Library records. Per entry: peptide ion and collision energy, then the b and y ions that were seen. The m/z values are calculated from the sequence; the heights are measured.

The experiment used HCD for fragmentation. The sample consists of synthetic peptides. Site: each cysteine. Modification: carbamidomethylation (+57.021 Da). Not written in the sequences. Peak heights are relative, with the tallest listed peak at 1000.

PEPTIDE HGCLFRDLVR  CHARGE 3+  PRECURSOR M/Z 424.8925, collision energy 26
| 175.119 | 110 | (y1)
| 195.088 | 60 | (b2)
| 355.118 | 30 | (b3)
| 386.190 | 20 | (b6++)
| 387.271 | 60 | (y3)
| 403.238 | 20 | (y6++)
| 443.703 | 70 | (b7++)
| 459.780 | 20 | (y7++)
| 468.202 | 40 | (b4)
| 500.245 | 80 | (b8++)
| 502.298 | 50 | (y4)
| 539.795 | 140 | (y8++)
| 549.779 | 60 | (b9++)
| 568.306 | 1000 | (y9++)

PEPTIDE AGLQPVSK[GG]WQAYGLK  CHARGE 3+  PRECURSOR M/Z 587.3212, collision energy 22
| 129.066 | 10 | (b2)
| 147.113 | 20 | (y1)
| 242.150 | 160 | (b3)
| 317.218 | 20 | (y3)
| 370.208 | 200 | (b4)
| 433.232 | 10 | (y7++)
| 480.282 | 30 | (y4)
| 541.293 | 20 | (b9++)
| 551.319 | 60 | (y5)
| 554.301 | 30 | (y8++)
| 566.330 | 20 | (b6)
| 597.817 | 90 | (y9++)
| 605.322 | 20 | (b10++)
| 647.351 | 20 | (y10++)
| 653.362 | 20 | (b7)
| 679.377 | 70 | (y6)
| 695.878 | 1000 | (y11++)
| 759.907 | 150 | (y12++)
| 816.449 | 40 | (y13++)
| 844.960 | 50 | (y14++)
| 865.457 | 60 | (y7)
| 895.500 | 10 | (b8)

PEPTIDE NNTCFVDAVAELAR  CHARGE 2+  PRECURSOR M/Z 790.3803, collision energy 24
| 175.119 | 130 | (y1)
| 229.093 | 600 | (b2)
| 246.156 | 150 | (y2)
| 330.141 | 290 | (b3)
| 359.240 | 160 | (y3)
| 488.283 | 190 | (y4)
| 490.171 | 130 | (b4)
| 559.320 | 490 | (y5)
| 625.814 | 50 | (y11++)
| 637.240 | 100 | (b5)
| 658.388 | 300 | (y6)
| 676.337 | 130 | (y12++)
| 729.425 | 270 | (y7)
| 733.359 | 30 | (y13++)
| 736.308 | 100 | (b6)
| 844.452 | 1000 | (y8)
| 851.335 | 60 | (b7)
| 922.372 | 30 | (b8)
| 943.521 | 790 | (y9)
| 1021.441 | 80 | (b9)
| 1090.589 | 830 | (y10)
| 1092.478 | 20 | (b10)
| 1250.620 | 770 | (y11)
| 1351.667 | 420 | (y12)

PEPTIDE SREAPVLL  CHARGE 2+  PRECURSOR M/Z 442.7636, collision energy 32
| 132.102 | 220 | (y1)
| 244.140 | 10 | (b2)
| 245.186 | 160 | (y2)
| 271.140 | 150 | (b5++)
| 373.183 | 30 | (b3)
| 444.220 | 240 | (b4)
| 541.273 | 50 | (b5)
| 640.341 | 1000 | (b6)
| 753.425 | 270 | (b7)

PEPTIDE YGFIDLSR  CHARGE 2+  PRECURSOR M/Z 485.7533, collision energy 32
| 175.119 | 130 | (y1)
| 221.092 | 400 | (b2)
| 262.151 | 90 | (y2)
| 368.160 | 170 | (b3)
| 375.235 | 540 | (y3)
| 375.711 | 20 | (y6++)
| 490.262 | 990 | (y4)
| 603.346 | 790 | (y5)
| 750.414 | 460 | (y6)
| 807.436 | 1000 | (y7)

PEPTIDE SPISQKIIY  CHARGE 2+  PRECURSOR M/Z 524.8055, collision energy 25
| 182.081 | 890 | (y1)
| 185.092 | 330 | (b2)
| 295.165 | 420 | (y2)
| 298.176 | 230 | (b3)
| 321.184 | 30 | (b6++)
| 377.727 | 310 | (b7++)
| 385.208 | 80 | (b4)
| 408.249 | 10 | (y3)
| 432.763 | 90 | (y7++)
| 434.269 | 390 | (b8++)
| 481.289 | 530 | (y8++)
| 513.267 | 70 | (b5)
| 536.344 | 90 | (y4)
| 641.362 | 240 | (b6)
| 664.403 | 120 | (y5)
| 751.435 | 590 | (y6)
| 754.446 | 1000 | (b7)
| 864.519 | 260 | (y7)
| 867.530 | 690 | (b8)